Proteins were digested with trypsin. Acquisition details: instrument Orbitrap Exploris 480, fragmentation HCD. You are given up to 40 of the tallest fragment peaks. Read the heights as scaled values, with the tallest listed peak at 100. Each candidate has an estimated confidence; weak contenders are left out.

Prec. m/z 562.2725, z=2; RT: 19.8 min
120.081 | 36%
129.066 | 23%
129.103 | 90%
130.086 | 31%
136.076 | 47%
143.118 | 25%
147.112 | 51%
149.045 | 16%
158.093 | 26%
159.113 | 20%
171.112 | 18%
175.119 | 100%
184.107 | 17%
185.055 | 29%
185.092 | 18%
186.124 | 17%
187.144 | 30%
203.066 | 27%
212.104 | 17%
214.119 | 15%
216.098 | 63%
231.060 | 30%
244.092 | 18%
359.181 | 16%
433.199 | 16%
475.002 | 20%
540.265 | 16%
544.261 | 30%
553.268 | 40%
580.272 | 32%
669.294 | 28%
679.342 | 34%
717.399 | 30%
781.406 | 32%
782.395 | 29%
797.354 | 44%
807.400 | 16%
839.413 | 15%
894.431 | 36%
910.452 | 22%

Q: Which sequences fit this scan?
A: QTSQVFEER - almost certain

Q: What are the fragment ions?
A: 175.119 y(1), 553.268 precursor-H2O(2+), 894.431 y(7), 120.081 immonium F, 679.342 y(5), 580.272 y(4), 158.093 y(1)-NH3, 212.104 b(2)-H2O, 433.199 y(3), 807.400 y(6)

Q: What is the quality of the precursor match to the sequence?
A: theoretical_mz=562.2726; error=-0.1 ppm.

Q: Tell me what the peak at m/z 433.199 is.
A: The peak at m/z 433.199 belongs to y(3), i.e. the last 3 residues (EER), charge 1+.